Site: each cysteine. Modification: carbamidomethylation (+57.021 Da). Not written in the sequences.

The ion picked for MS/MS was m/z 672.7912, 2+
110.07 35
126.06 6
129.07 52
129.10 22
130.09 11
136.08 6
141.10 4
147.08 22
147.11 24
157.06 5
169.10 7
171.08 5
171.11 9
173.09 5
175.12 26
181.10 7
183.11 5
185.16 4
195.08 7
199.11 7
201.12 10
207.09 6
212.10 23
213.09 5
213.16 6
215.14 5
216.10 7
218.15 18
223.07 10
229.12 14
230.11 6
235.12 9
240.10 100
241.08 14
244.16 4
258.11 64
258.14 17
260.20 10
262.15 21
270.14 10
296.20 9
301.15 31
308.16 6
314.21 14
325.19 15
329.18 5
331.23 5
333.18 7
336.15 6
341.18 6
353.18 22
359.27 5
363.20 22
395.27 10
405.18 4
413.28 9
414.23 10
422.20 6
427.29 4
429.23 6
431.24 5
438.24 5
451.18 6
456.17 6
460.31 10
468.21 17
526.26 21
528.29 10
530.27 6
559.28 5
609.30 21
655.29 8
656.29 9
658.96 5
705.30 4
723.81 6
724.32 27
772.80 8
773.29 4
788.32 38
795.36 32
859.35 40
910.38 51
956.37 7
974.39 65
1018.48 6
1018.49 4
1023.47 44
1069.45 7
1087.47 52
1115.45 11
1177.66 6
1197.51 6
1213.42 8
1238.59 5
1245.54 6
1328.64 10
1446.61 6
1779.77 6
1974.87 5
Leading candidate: EQLDADM[+15.9949]YTSR
Estimated probability: 99%
Lower-ranked matches: -
Modified residues: oxidation on M7; Calculated mass: 1343.5663 Da; Explained intensity: 50%; Bonds covered: 8 of 10; Neutral mass: 1343.568 Da; Order taken from the database: E1-Q2, D6-M7
Peak labels: 175.12 y1 | 262.15 y2 | 363.20 y3 | 526.26 y4 | 788.32 y6 | 859.35 y7 | 974.39 y8 | 1087.47 y9 | 258.11 b2 | 609.30 y5-64 | 655.29 y5-18 | 724.32 y6-64 | 795.36 y7-64 | 910.38 y8-64 | 956.37 y8-18 | 1023.47 y9-64 | 1069.45 y9-18 | 1197.51 y10-18 | 240.10 b2-18 | 241.08 b2-17 | 353.18 b3-18 | 468.21 b4-18 | 230.11 a2 | 136.08 Y immonium

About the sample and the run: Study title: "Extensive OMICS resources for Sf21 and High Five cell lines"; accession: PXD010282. The study covers Spodoptera frugiperda and Trichoplusia ni. Experimental condition: strain: Sf21; material: cells; extract: tryptic peptides, high pH reversed-phase prefractionated; method: MaxQuant Andromeda peak list, HCD FTMS. Digestion was done with trypsin. Multiply charged fragments may be listed at their singly charged m/z, since the data were charge-deconvoluted.